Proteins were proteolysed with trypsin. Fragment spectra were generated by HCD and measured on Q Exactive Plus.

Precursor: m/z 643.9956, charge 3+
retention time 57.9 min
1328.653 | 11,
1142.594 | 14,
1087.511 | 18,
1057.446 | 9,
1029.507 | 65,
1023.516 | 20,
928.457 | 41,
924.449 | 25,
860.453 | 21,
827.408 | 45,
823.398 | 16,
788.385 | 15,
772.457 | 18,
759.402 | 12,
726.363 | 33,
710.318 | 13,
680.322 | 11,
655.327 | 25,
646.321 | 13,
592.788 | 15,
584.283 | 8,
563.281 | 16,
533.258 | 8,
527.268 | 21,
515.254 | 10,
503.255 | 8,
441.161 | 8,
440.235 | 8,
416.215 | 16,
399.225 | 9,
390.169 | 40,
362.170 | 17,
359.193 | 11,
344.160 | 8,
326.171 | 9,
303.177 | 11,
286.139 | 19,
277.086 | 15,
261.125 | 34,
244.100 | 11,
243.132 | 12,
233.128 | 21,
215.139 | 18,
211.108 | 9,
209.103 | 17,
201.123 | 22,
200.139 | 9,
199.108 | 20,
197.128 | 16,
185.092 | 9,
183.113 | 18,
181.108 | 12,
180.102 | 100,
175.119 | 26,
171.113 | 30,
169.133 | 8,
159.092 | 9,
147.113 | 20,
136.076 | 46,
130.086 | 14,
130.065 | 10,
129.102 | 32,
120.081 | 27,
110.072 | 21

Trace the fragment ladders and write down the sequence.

The precursor at m/z 643.9956, charge 3+, has a neutral mass of 1928.965 Da.

Beginning at water plus a proton (19.018), read the y ions from the C-terminus:
y1 175.119: +156.101 = R
y2 303.177: +128.058 = Q
y3 440.235: +137.058 = H
y4 527.268: +87.033 = S
y5 655.327: +128.059 = Q
y6 726.363: +71.036 = A
y7 827.408: +101.045 = T
y8 928.457: +101.049 = T
y9 1029.507: +101.050 = T
y10 1142.594: +113.087 = L/I
y12 1328.653: +186.059 = a mass that would fit A + D, or E + G
Taking the last y ion from MH+ leaves 601.32 = unidentified residues

The b series is read from the N-terminus and starts from a proton (1.007):
b2 261.125: +260.118 = a mass that would fit L/I + M(+15.99), or P + Y
b3 390.169: +129.044 = E
b4 503.255: +113.086 = L/I
b(n) 788.385: +285.130 = a mass that would fit E + R, or V + W

Between the cleavages of b 503.255 and y 1328.653, by the precursor mass: 99.07 = V

Together the steps give <gap 260.118>ELV<gap 186.059>LTTTAQSHQR, with each open stretch written as its mass. Any L could be I.

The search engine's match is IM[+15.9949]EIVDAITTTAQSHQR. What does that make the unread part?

260.118: IM[+15.9949], 260.119 by calculation
186.059: DA, 186.064 by calculation
Peptide mass: 1928.963 Da (calculated).

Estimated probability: 0.90
Runners-up: IM[+15.9949]EVIDAITTTAQSHQR, 0.05
Ion assignments, taking the likeliest candidate:
  175.119 y(1)
  303.177 y(2)
  440.235 y(3)
  527.268 y(4)
  655.327 y(5)
  726.363 y(6)
  827.408 y(7)
  928.457 y(8)
  1029.507 y(9)
  515.254 y(9)++
  1142.594 y(10)
  1328.653 y(12)
  261.125 b(2)
  390.169 b(3)
  503.255 b(4)
  788.385 b(7)
  563.281 y(10)-NH3++
  197.128 b(2)-CH4SO
  326.171 b(3)-CH4SO
  233.128 a(2)
  362.170 a(3)
  286.139 int VDA
  399.225 int IVDA
  110.072 immonium H
Likely also present: TPYTIM[+15.9949]FGPDK, 2+, precursor 643.31. Ions: y(1) 147.113, b(2) 199.108, y(3) 359.193, y(4) 416.215, y(6) 710.318, y(7) 823.398, y(8) 924.449, y(9) 1087.511